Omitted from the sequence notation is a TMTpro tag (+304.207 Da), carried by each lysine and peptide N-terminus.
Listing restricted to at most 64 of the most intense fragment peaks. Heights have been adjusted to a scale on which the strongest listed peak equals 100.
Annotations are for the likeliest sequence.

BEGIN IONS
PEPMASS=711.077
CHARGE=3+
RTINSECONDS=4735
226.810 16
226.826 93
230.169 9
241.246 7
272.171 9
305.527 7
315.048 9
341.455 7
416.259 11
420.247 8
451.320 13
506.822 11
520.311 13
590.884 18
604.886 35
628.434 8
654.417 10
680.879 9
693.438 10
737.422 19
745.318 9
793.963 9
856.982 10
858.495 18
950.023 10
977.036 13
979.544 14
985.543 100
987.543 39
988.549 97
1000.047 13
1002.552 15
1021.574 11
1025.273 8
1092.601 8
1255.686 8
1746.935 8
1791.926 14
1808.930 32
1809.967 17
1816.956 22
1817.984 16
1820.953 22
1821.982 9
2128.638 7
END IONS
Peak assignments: {"y3": 416.259, "y7": 858.495, "y8": 1021.574, "y9": 1092.601, "y12(2+)": 856.982, "b4(2+)": 520.311, "b7(2+)": 680.879, "b8(2+)": 737.422, "b9(2+)": 793.963}
Peptide: NGMKAYSLLEQLR
ID confidence: fairly high, 90%
Could also be: none found
Formula: C82[13C]14H161N21[15N]4O26S
Intensity explained: 13%
Bond coverage: 8 of 12
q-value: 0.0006

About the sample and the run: Digestion enzyme: trypsin. These spectra were measured on Orbitrap Fusion Lumos.